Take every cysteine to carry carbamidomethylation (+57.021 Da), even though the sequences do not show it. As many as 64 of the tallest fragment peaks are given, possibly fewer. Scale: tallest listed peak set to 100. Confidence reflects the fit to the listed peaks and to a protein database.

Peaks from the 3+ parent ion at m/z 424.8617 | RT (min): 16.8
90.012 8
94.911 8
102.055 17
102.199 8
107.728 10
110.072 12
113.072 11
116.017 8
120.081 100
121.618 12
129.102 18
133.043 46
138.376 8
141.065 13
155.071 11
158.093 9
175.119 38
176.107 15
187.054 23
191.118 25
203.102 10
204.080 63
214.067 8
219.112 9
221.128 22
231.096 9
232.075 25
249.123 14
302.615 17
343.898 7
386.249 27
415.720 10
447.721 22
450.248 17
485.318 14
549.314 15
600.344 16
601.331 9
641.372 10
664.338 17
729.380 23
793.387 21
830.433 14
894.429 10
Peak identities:
102.055 → imm(E)
120.081 → imm(F)
133.043 → a1
158.093 → y1-NH3
175.119 → y1
191.118 → internal AF-CO
203.102 → internal TE-CO
204.080 → a2
214.067 → b2-H2O
219.112 → internal AF
221.128 → internal FT-CO
231.096 → internal TE
232.075 → b2
249.123 → internal FT
386.249 → y3-CH4SO
415.720 → y7-CH4SO++
447.721 → y7++
450.248 → y3
485.318 → y4-CH4SO
549.314 → y4
600.344 → y5-CH4SO
664.338 → y5
793.387 → y6
830.433 → y7-CH4SO
894.429 → y7
Top candidate: CAFTEDVM(ox)KR
P(correct): 0.99
Also possible: none in contention
PTMs: oxidation on M8; Calculated mass: 1271.5638 Da; Precursor error: -0.4 ppm; Intensity explained: 71%; Backbone bonds with an ion: 7 of 9; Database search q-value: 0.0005

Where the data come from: Source organism: Aspergillus brasiliensis CBS 101740. Experimental condition: strain: CBS 101740; material: conidia; treatment: pulsed light; dose: 1.24 J/cm2. The enzyme used for digestion was trypsin. What were the spectra measured on? Q Exactive HF.